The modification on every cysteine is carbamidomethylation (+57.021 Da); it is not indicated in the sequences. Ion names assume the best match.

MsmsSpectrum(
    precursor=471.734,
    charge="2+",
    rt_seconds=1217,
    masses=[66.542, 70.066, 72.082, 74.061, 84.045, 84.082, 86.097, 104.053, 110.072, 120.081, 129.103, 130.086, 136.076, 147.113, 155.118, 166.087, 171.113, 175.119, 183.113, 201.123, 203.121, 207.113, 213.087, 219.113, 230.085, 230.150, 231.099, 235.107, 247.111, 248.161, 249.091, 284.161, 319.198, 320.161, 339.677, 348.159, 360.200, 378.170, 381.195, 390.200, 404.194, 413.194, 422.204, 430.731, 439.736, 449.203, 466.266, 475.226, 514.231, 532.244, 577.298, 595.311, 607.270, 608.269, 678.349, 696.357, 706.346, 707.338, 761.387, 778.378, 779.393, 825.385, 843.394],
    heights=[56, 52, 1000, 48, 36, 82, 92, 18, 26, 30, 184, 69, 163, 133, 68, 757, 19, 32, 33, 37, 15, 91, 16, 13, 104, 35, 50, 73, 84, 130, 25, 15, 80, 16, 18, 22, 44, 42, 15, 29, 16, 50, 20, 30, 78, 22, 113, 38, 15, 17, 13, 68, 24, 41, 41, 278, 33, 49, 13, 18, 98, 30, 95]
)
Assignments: imm(V) 72.082, imm(T) 74.061, imm(E-H2O) 84.045, imm(K-NH3) 84.082, imm(M) 104.053, imm(F) 120.081, y_1-H2O 129.103, y_1-NH3 130.086, y_1 147.113, b_2-CH4SO 183.113, TE-H2O internal 213.087, FA internal 219.113, y_2-H2O 230.150, TE internal 231.099, b_2 247.111, y_2 248.161, M[Oxidation]T internal 249.091, b_3-CH4SO 284.161, y_3 319.198, a_3 320.161, y_6-H2O++ 339.677, b_3 348.159, TEF internal 378.170, y_7-CH4SO++ 390.200, y_7-H2O++ 413.194, y_7++ 422.204, precursor-CH4SO++ 439.736, TEFA internal 449.203, y_4 466.266, y_5-H2O 577.298, y_5 595.311, y_6-H2O 678.349, y_6 696.357, y_7-CH4SO 779.393, y_7-H2O 825.385, y_7 843.394
Possible peptides:
* VM[Oxidation]TEFATK, 99%
Modifications: oxidation on M2 | Elemental formula: C41H67N9O14S | Theoretical neutral mass: 941.4528 Da | Matched intensity: 62% | Protein: Small ribosomal subunit protein uS15 (rpsO, A1B5Q0) | Location: 11-18

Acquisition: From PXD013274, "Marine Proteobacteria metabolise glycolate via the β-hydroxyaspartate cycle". Organism: Paracoccus denitrificans PD1222. Conditions of this sample: strain: PD1222; material: cells; time: mid-exponential phase; extract: SDS lysate, tryptic peptides (SP3). Digest: trypsin. Run on Q Exactive.